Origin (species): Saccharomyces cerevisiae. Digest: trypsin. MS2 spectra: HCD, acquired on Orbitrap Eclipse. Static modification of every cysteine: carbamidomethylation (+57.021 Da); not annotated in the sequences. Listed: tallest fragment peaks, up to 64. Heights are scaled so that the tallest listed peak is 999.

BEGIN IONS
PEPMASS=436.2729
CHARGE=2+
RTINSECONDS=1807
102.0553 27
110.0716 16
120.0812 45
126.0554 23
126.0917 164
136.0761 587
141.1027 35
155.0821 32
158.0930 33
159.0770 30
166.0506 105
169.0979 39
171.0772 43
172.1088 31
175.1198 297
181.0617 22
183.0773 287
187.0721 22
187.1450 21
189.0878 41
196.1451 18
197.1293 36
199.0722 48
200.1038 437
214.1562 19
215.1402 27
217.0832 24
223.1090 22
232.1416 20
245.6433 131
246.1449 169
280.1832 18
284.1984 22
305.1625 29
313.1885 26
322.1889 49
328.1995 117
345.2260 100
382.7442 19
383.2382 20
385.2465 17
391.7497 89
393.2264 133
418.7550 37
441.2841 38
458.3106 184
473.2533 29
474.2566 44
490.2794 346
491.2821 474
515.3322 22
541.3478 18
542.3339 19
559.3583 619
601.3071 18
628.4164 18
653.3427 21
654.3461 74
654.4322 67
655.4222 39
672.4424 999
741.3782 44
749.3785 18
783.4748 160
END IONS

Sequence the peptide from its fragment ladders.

The precursor sits at m/z 436.2729 with charge 2+, so the neutral mass is 870.531 Da.

From the C-terminus, the y series, with water plus one proton (19.018) as its origin:
y1 175.1198: +156.1020 = R
y? 345.2260: +170.1062 = a gap, perhaps A + V, or G + L/I
y? 458.3106: +113.0846 = L/I
y? 559.3583: +101.0477 = T
y? 672.4424: +113.0841 = L/I
MH+ minus the last y ion: 199.10 = a gap, perhaps A + Q

b series from the N-terminal end, starting value H+ (1.007):
b2 200.1038: +199.0965 = a gap, perhaps A + Q
b3 313.1885: +113.0847 = L/I

Result: <gap 199.0965>LTL<gap 170.1062>R, incomplete where a mass is shown. Mass does not tell L from I, so L stands for either.

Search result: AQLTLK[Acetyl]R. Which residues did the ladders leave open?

Gap 199.0965 -> AQ (199.096)
Gap 170.1062 -> K[Acetyl] (170.106)
Peptide mass: 870.529 Da (calculated).

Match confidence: confident
Peaks accounted for: 672.44 y5+ | 559.36 y4+ | 200.10 b2+ | 175.12 y1+ | 183.08 b2-NH3+ | 458.31 y3+ | 126.09 imm(K(ac)-NH3) | 783.47 y6-NH3+ | 328.20 y2-NH3+ | 345.23 y2+ | 391.75 y6-H2O++ | 654.43 y5-H2O+ | 655.42 y5-NH3+ | 441.28 y3-NH3+ | 197.13 int. LT-H2O | 158.09 y1-NH3+ | 172.11 a2+ | 215.14 int. LT | 313.19 b3+ | 284.20 int. LK[Acetyl] | 187.15 int. LT-CO | 542.33 y4-NH3+ | 280.18 y4++ | 541.35 y4-H2O+ | 385.25 int. TLK[Acetyl]